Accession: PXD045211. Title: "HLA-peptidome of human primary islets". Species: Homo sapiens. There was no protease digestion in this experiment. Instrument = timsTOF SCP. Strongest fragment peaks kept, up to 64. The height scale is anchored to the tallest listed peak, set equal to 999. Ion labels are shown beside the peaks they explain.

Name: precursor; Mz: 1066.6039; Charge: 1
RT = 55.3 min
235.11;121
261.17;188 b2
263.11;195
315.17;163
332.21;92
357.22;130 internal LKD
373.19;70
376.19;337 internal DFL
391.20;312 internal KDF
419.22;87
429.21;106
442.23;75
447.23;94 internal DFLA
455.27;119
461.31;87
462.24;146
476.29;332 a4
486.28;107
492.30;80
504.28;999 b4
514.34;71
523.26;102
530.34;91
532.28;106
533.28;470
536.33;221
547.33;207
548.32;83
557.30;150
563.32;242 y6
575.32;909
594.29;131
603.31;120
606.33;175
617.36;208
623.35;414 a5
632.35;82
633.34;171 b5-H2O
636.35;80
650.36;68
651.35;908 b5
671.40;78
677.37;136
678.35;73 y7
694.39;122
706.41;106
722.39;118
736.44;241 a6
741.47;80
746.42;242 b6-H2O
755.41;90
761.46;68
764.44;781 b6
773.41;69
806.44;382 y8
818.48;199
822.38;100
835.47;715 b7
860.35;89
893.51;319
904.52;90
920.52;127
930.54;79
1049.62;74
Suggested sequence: FLKDFLAGGV
Certainty: near certain, 99%
Other contenders: nothing close
Modifications: none
Formula: C52H79N11O13
Calculated monoisotopic mass: 1065.5859 Da
Precursor mass error: +10.1 ppm
Backbone bonds with an ion: 6 of 9
From protein: ADP/ATP translocase 1 (SLC25A4, P12235)
Residues: 8-17
Species: Homo sapiens
Observed mass: 1065.597 Da
Stretches of unproven order: F1-L2, G8-V10